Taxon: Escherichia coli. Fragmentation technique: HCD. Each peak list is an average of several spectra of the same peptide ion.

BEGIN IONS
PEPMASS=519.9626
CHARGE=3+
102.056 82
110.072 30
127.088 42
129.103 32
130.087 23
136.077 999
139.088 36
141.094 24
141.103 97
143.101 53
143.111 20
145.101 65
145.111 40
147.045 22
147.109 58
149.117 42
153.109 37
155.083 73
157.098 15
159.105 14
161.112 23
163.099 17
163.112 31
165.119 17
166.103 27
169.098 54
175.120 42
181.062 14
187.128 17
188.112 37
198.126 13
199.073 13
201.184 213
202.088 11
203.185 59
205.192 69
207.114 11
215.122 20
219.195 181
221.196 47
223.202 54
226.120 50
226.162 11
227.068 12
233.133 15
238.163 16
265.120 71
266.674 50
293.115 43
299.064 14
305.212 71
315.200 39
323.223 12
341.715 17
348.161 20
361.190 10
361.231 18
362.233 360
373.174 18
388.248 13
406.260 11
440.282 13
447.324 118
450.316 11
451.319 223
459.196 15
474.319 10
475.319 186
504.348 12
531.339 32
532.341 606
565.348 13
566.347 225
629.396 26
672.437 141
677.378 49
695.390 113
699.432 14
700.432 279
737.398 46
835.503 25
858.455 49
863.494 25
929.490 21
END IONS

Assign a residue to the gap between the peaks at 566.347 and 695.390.
The two peaks differ by 129.043; this matches glutamate (E), residue mass 129.043.

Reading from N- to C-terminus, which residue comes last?
K, lysine.

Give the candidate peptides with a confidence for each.
1) (itraq8)-GIGPAYEDK(itraq8)	0.99

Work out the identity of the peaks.
immonium E 102.056, GP-CO internal 127.088, immonium Y 136.077, PA-CO internal 141.103, GP internal 155.083, PA internal 169.098, GPA internal 226.120, y1 2+ 226.162, YE-CO internal 265.120, YE internal 293.115, intact tag 305.212, b1 362.233, a2 447.324, y1 451.319, b2 475.319, a3 504.348, b3 532.341, y2 566.347, b4 629.396, a5 672.437, y3-H2O 677.378, y3 695.390, b5 700.432, a6 835.503, y4 858.455, b6 863.494, y5 929.490

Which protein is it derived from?
Adenylosuccinate synthetase (purA, P0A7D4), residues 133 to 141.

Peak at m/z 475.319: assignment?
m/z 475.319 = b2; the first 2 residues (GI), charge 1+.